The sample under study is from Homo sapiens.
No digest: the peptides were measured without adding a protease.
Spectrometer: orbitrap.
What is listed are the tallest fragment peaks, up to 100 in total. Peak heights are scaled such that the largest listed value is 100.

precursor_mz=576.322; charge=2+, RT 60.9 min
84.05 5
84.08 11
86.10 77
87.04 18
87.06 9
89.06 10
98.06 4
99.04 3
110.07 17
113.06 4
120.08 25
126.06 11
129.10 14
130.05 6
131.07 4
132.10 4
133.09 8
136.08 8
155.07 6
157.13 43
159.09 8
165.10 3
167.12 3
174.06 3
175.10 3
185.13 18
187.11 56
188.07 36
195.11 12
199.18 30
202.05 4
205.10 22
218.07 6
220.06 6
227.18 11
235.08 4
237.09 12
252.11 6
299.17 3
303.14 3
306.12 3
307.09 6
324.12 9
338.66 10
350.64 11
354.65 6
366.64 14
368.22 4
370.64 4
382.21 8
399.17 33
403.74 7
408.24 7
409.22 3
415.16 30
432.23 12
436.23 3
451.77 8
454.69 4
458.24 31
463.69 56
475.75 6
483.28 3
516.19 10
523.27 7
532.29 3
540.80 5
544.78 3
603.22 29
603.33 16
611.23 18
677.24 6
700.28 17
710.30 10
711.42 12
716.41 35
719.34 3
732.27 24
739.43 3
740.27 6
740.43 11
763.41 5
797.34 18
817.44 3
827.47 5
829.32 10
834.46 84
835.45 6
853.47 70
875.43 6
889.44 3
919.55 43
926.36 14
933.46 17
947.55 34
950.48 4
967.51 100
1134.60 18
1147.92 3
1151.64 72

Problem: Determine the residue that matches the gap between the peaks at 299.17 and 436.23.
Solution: It works out to 137.06, which fits histidine (H) (residue mass 137.06).

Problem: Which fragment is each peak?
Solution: 205.10 = y1, 603.33 = y4, 716.41 = y5, 853.47 = y6, 967.51 = y7, 540.80 = y8++, 185.13 = b2, 299.17 = b3, 436.23 = b4, 834.46 = b7, 947.55 = b8, 835.45 = y6-H2O, 950.48 = y7-NH3, 475.75 = y7-NH3++, 167.12 = b2-H2O, 532.29 = b5-NH3, 817.44 = b7-NH3, 409.22 = b7-NH3++, 157.13 = a2, 408.24 = a4, 919.55 = a8, 1151.64 = precursor, 84.05 = imm. E-H2O, 86.10 = imm. L/I, 87.06 = imm. N, 110.07 = imm. H, 159.09 = imm. W

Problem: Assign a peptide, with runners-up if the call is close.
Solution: ALNHLREIW, probability 99%

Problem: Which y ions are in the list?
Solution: y1, y4, y5, y6, y7 and y8.

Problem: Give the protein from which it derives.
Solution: Protein regulator of cytokinesis 1 (PRC1, O43663), residues 18 to 26.